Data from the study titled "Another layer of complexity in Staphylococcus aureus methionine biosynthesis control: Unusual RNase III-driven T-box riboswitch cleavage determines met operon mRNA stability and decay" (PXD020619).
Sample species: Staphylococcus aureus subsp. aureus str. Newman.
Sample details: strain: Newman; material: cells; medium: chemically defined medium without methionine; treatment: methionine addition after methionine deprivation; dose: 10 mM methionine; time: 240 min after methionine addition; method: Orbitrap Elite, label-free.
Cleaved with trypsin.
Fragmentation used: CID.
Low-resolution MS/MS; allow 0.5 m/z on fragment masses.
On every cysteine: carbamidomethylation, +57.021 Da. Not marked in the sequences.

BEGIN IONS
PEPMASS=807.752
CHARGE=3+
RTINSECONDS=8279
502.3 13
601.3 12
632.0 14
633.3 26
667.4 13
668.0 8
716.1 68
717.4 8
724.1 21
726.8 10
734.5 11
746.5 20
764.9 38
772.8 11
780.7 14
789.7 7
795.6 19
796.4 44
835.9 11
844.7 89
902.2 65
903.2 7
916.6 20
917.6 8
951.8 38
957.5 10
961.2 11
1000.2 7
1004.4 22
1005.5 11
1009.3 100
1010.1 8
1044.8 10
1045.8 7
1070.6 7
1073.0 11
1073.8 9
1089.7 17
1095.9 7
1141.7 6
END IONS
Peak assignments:
y5: 633.3
y6: 746.5
y8: 916.6
y9: 1044.8
y11^2+: 632.0
y12^2+: 667.4
y13^2+: 724.1
y14^2+: 780.7
y15^2+: 844.7
y16^2+: 902.2
y17^2+: 951.8
y18^2+: 1009.3
y19^2+: 1073.0
y19^3+: 716.1
y20^3+: 764.9
b6: 734.5
y18-H2O^2+: 1000.2
b4-H2O: 502.3
b5-H2O: 601.3
b6-NH3: 717.4
b8-H2O: 957.5
b9-H2O: 1070.6
b10-H2O: 1141.7
y8 M+1: 917.6
y9 M+1: 1045.8
Sequence: EFKDVDQLLASMQGILSENKR
Reliability: 99%
Also possible: none
Modified residues: none
Chemical formula: C104H173N29O35S
Calculated mass: 2420.2370 Da
Share of listed intensity explained: 76%
Protein: Transcriptional repressor NrdR (nrdR, A6QHL9)
Protein's organism: Staphylococcus aureus
Order not fixed by the main ion series: S11-M12, G14-I15, S17-R21